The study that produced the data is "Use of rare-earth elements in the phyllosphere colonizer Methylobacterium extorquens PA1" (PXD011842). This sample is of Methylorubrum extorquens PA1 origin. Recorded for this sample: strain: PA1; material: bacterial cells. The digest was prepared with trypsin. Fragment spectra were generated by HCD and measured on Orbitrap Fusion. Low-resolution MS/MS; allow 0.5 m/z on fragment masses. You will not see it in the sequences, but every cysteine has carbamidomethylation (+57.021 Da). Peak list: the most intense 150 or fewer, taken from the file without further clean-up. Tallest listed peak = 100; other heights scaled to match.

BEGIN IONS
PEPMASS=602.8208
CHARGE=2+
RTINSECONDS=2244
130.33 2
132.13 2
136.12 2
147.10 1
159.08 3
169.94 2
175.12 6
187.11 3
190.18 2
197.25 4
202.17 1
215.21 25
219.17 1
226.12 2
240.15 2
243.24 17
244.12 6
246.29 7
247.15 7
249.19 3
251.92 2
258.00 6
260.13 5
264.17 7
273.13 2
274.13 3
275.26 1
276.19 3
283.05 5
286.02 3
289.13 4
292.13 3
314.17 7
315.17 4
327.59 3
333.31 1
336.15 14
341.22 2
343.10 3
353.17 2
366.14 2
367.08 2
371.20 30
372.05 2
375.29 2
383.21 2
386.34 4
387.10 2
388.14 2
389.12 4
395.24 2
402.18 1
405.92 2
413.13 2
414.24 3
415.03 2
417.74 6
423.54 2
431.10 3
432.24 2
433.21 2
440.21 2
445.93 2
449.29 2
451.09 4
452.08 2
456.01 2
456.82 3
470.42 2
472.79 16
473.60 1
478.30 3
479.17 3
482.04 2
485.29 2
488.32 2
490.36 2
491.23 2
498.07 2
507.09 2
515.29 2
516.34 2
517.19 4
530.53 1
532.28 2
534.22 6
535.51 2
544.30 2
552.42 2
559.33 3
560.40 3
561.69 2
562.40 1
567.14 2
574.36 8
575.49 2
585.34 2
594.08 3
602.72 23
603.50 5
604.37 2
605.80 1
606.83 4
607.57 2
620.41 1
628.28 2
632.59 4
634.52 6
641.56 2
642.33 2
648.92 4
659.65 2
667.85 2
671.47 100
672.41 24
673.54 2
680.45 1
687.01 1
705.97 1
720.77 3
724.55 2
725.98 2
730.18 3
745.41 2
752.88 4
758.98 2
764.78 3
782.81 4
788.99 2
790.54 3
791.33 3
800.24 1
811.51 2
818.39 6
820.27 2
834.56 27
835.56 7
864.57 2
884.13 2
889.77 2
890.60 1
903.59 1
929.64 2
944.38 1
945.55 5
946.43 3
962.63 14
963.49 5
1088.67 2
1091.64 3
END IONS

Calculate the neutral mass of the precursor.
Neutral mass = 2 × (m/z − 1.00728) = 1203.627 Da.

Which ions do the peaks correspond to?
mz,ion
671.47,y(6)
371.20,b(3)
834.56,y(7)
215.21,a(2)
672.41,y(6) M+1
243.24,b(2)
472.79,y(8)-H2O++
336.15,y(6)++
962.63,y(8)
574.36,y(5)
835.56,y(7) M+1
534.22,b(4)
175.12,y(1)
963.49,y(8) M+1
945.55,y(8)-NH3
276.19,y(2)
1091.64,y(9)
946.43,y(8)-NH3 M+1
136.12,immonium Y
372.05,b(3) M+1
353.17,b(3)-H2O
575.49,y(5) M+1

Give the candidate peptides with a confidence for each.
  LEQYPGQLTR - near certain

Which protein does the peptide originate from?
ATP-dependent protease subunit HslV (hslV, A9W0F2), residues 77 to 86.

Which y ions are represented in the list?
y1, y2, y5, y6, y7, y8 and y9.